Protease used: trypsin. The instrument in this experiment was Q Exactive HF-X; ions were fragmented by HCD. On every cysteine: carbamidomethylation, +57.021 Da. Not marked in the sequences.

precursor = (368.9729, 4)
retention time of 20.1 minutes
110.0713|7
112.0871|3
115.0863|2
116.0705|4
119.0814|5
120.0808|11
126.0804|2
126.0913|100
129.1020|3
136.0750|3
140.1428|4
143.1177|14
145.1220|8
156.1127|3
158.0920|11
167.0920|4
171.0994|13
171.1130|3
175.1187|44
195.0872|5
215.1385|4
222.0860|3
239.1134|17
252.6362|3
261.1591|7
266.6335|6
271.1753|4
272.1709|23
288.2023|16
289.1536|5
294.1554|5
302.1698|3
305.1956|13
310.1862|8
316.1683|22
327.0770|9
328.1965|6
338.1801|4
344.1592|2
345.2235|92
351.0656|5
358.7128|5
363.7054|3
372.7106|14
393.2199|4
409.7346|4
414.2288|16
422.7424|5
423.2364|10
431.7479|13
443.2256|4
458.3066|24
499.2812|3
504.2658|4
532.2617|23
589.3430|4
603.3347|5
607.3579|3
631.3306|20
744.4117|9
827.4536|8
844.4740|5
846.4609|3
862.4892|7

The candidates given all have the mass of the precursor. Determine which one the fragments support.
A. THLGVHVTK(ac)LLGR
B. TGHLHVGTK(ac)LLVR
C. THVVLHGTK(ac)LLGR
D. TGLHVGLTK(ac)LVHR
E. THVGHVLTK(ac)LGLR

E
Matched b and y fragment ions: 7 for A, 1 for B, 8 for C, 1 for D and 13 for E.

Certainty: 99%
Assigned peaks: 110.07: imm(H); 112.09: imm(R-17); 126.09: imm(K(ac)-17); 143.12: imm(K(ac)); 158.09: y1-17; 167.09: int GH-28; 171.11: int LG; 175.12: y1; 195.09: int GH; 215.14: int LT; 239.11: b2; 266.63: b5^2+; 271.18: y2-17; 288.20: y2; 294.16: int HVG; 310.19: a3; 316.17: b6^2+; 328.20: y3-17; 338.18: b3; 345.22: y3; 363.71: b7-18^2+; 372.71: b7^2+; 414.23: b8-18^2+; 423.24: b8^2+; 458.31: y4; 499.28: b9-18^2+; 504.27: a5; 532.26: b5; 603.33: a6; 631.33: b6; 744.41: b7; 827.45: b8-18